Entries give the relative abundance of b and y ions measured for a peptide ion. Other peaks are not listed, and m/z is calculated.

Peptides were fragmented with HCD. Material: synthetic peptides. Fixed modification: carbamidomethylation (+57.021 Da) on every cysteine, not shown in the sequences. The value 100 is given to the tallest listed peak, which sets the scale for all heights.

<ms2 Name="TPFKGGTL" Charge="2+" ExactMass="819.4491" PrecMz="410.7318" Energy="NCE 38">
<mz>132.102 199.108 233.150 290.171 294.661 346.176 347.193 360.208 475.287 531.293 588.314 622.356 689.362 719.409</mz>
<rel>56 17 12 1 5 5 1 43 79 2 19 100 1 14</rel>
<assignment>"y(1)" "b(2)" "y(2)" "y(3)" "b(6)++" "b(3)" "y(4)" "y(7)++" "y(5)" "b(5)" "b(6)" "y(6)" "b(7)" "y(7)"</assignment>
</ms2>

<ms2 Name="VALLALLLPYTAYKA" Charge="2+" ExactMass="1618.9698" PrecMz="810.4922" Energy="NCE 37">
<mz>171.113 218.150 284.197 381.213 397.281 452.250 468.318 553.298 581.402 694.486 716.361 813.414 926.498 1039.582 1152.666 1223.703</mz>
<rel>94 31 100 15 28 12 33 17 16 3 4 37 12 5 3 3</rel>
<assignment>"b(2)" "y(2)" "b(3)" "y(3)" "b(4)" "y(4)" "b(5)" "y(5)" "b(6)" "b(7)" "y(6)" "y(7)" "y(8)" "y(9)" "y(10)" "y(11)"</assignment>
</ms2>

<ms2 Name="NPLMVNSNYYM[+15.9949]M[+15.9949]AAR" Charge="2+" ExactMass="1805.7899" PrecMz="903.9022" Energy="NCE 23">
<mz>175.119 212.103 246.156 317.193 325.187 456.228 464.229 555.296 611.264 669.339 756.371 774.327 798.354 846.881 870.414 937.391 1033.477 1051.434 1138.466 1196.541 1252.509 1351.577 1482.617 1632.686</mz>
<rel>15 30 12 9 87 79 13 73 15 28 17 28 25 58 8 22 14 29 49 3 100 76 40 3</rel>
<assignment>"y(1)" "b(2)" "y(2)" "y(3)" "b(3)" "b(4)" "y(4)" "b(5)" "y(5)" "b(6)" "b(7)" "y(6)" "y(13)++" "y(14)++" "b(8)" "y(7)" "b(9)" "y(8)" "y(9)" "b(10)" "y(10)" "y(11)" "y(12)" "b(14)"</assignment>
</ms2>

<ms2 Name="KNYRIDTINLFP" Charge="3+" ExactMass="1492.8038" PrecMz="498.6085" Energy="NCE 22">
<mz>116.071 136.074 263.139 446.238 490.266 502.780 559.801 562.310 603.350 616.343 675.394 689.878 790.421 891.468 1004.552 1118.595 1231.679</mz>
<rel>54 1 5 1 1 1 28 1 1 100 1 55 1 1 1 1 2</rel>
<assignment>"y(1)" "imm Y" "y(2)" "b(7)++" "y(4)" "b(8)++" "b(9)++" "b(4)" "y(5)" "b(10)++" "b(5)" "b(11)++" "b(6)" "b(7)" "b(8)" "b(9)" "b(10)"</assignment>
</ms2>

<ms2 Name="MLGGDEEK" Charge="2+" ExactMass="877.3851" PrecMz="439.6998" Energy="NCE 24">
<mz>147.113 245.132 276.155 302.153 317.638 374.180 405.198 474.202 520.225 577.246 603.244 634.268 732.287 747.352</mz>
<rel>2 19 4 1 1 4 2 1 1 3 1 100 1 34</rel>
<assignment>"y(1)" "b(2)" "y(2)" "b(3)" "y(6)++" "y(7)++" "y(3)" "b(5)" "y(4)" "y(5)" "b(6)" "y(6)" "b(7)" "y(7)"</assignment>
</ms2>

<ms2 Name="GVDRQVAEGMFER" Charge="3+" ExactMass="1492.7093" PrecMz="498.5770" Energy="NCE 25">
<mz>157.097 175.119 226.119 291.639 304.162 328.180 363.698 451.230 556.284 582.270 611.803 639.292 655.352 660.306 669.317 726.389 768.334 839.372 855.432 912.453</mz>
<rel>11 31 11 6 16 16 10 44 34 13 7 100 43 9 57 31 91 37 17 19</rel>
<assignment>"b(2)" "y(1)" "y(3)++" "y(4)++" "y(2)" "b(6)++" "b(7)++" "y(3)" "b(5)" "y(4)" "y(10)++" "y(5)" "b(6)" "b(12)++" "y(11)++" "b(7)" "y(6)" "y(7)" "b(8)" "b(9)"</assignment>
</ms2>

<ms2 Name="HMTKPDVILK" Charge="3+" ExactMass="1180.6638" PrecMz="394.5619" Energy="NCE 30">
<mz>147.113 187.144 249.628 260.197 269.107 298.155 342.718 355.668 370.154 373.281 405.202 406.766 457.289 461.744 472.349 498.249 518.286 522.810 587.376 684.429 710.329 809.397 812.524 913.572 922.482</mz>
<rel>100 5 4 38 95 15 73 58 22 19 94 11 8 87 26 24 19 32 30 63 12 12 5 4 15</rel>
<assignment>"y(1)" "y(3)++" "b(4)++" "y(2)" "b(2)" "b(5)++" "y(6)++" "b(6)++" "b(3)" "y(3)" "b(7)++" "y(7)++" "y(8)++" "b(8)++" "y(4)" "b(4)" "b(9)++" "y(9)++" "y(5)" "y(6)" "b(6)" "b(7)" "y(7)" "y(8)" "b(8)"</assignment>
</ms2>

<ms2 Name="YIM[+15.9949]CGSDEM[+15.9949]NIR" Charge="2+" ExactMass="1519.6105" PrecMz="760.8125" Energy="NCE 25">
<mz>175.119 277.155 288.203 402.246 424.190 584.221 622.739 641.242 678.324 679.281 728.274 793.351 843.301 880.383 937.404 972.344 1097.435 1119.379 1233.422 1244.470 1346.506</mz>
<rel>10 15 3 5 32 4 100 3 8 13 2 11 2 12 34 1 52 1 1 29 2</rel>
<assignment>"y(1)" "b(2)" "y(2)" "y(3)" "b(3)" "b(4)" "y(10)++" "b(5)" "y(5)" "y(11)++" "b(6)" "y(6)" "b(7)" "y(7)" "y(8)" "b(8)" "y(9)" "b(9)" "b(10)" "y(10)" "b(11)"</assignment>
</ms2>

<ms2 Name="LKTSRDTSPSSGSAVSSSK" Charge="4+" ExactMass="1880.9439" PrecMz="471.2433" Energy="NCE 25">
<mz>147.113 204.608 234.145 242.186 254.142 289.661 321.177 333.177 361.688 405.204 406.542 408.209 435.553 445.241 459.232 493.767 507.277 537.283 578.314 580.799 591.286 609.310 652.826 665.346 688.344 722.368 737.878 809.400 889.474</mz>
<rel>4 4 5 4 15 7 11 10 2 3 3 100 6 18 4 4 74 23 35 14 3 36 36 19 46 10 4 4 3</rel>
<assignment>"y(1)" "y(4)++" "y(2)" "b(2)" "y(5)++" "y(6)++" "y(3)" "y(7)++" "y(8)++" "y(9)++" "b(12)+++" "y(4)" "b(13)+++" "b(8)++" "b(14)+++" "b(9)++" "y(5)" "b(10)++" "y(6)" "b(11)++" "y(13)++" "b(12)++" "b(13)++" "y(7)" "b(14)++" "y(8)" "b(15)++" "y(9)" "b(8)"</assignment>
</ms2>

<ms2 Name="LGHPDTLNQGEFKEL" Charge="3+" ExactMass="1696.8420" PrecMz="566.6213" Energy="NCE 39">
<mz>132.102 171.113 308.172 389.239 405.224 520.251 536.308 621.299 665.350 722.372 734.383 848.426 850.430</mz>
<rel>59 18 100 35 20 19 22 43 5 16 20 16 6</rel>
<assignment>"y(1)" "b(2)" "b(3)" "y(3)" "b(4)" "b(5)" "y(4)" "b(6)" "y(5)" "y(6)" "b(7)" "b(8)" "y(7)"</assignment>
</ms2>

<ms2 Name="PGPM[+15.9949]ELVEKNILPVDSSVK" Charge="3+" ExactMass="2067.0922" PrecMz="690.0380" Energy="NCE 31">
<mz>147.113 155.081 366.200 399.170 420.245 499.255 528.212 535.272 556.276 600.353 612.818 641.296 669.360 731.393 740.365 844.477 869.407 957.562 986.027 997.502 1071.604 1199.699</mz>
<rel>8 2 2 7 14 2 9 3 27 3 18 13 10 100 22 37 20 12 5 6 14 2</rel>
<assignment>"y(1)" "b(2)" "y(7)++" "b(4)" "y(4)" "b(9)++" "b(5)" "y(5)" "b(10)++" "y(11)++" "b(11)++" "b(6)" "b(12)++" "y(7)" "b(7)" "y(8)" "b(8)" "y(9)" "y(18)++" "b(9)" "y(10)" "y(11)"</assignment>
</ms2>